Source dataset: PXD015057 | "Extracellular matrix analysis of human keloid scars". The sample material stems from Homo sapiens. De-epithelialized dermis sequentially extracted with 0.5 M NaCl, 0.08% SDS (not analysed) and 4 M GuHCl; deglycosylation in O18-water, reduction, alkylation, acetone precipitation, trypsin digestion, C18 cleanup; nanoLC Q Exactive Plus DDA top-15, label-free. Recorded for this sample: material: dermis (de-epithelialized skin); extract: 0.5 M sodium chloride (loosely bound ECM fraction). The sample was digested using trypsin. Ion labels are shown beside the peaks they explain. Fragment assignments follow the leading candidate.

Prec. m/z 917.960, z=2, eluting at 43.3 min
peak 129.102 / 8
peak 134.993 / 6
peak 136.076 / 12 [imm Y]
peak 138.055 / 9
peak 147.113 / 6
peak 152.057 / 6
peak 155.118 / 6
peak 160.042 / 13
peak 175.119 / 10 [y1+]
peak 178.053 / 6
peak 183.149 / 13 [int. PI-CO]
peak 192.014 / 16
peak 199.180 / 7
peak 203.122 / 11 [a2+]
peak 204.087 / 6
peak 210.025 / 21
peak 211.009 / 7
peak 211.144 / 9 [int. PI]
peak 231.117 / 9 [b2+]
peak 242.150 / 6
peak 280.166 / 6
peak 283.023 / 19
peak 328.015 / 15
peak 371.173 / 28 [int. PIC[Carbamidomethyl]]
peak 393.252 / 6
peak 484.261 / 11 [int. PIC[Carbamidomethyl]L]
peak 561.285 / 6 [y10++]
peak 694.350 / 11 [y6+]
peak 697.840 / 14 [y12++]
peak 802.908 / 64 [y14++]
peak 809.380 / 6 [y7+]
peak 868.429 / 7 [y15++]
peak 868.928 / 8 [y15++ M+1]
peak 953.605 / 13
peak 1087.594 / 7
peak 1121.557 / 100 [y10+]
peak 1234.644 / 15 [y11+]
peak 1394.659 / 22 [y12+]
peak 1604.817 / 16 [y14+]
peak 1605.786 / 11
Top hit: VMPIC[Carbamidomethyl]LPSKDYAEVGR
P(correct): 99%
Alternatives: nothing close
Chemical formula: C80H131N21O24S2
Monoisotopic mass: 1833.9117 Da
Matched intensity: 65%
Bond coverage: 8 of 15
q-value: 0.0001
Stretches of unproven order: P3-I4, P7-K9, Y11-G15